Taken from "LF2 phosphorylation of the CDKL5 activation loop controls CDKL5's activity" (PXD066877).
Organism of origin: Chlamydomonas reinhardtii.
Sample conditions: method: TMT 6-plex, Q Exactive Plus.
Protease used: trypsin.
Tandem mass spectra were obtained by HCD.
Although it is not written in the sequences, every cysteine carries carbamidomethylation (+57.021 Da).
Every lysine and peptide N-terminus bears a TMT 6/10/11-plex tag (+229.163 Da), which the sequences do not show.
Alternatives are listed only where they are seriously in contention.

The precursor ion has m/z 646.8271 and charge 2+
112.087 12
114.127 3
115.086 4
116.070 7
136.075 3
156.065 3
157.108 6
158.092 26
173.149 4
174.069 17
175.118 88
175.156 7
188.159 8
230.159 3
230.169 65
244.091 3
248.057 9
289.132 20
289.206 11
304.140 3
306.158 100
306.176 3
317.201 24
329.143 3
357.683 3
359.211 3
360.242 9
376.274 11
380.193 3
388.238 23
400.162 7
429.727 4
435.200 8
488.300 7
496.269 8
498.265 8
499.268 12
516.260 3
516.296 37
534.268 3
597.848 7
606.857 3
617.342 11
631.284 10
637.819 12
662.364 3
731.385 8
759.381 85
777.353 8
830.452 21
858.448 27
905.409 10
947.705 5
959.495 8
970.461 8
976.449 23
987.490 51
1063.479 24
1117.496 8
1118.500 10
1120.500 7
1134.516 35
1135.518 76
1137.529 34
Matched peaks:
- y2, 306.158
- y1, 175.118
- b5, 759.381
- whole tag, 230.169
- b7, 987.490
- b3, 516.296
- b6, 858.448
- y1-17, 158.092
- b1, 317.201
- b2, 388.238
- y8, 976.449
- a6, 830.452
- y2-17, 289.132
- b3-17, 499.268
- immonium R-17, 112.087
- prec-18(2+), 637.819
- a1, 289.206
- y7, 905.409
- y5-17, 631.284
- a2, 360.242
- b7-17, 970.461
- y6, 777.353
- y3, 435.200
- a5, 731.385
- a7, 959.495
- a3, 488.300
- y1-18, 157.108
- y4, 534.268
- y4-18, 516.260
- internal-AQE, 329.143
- internal-EN, 244.091
Proposed peptide: SAQENVEMR (0.99)
Formula: C49[13C]4H90N15[15N]O19S
Monoisotopic mass: 1291.6393 Da
Precursor mass error: +0.2 ppm
Cleavages seen: 7 of 8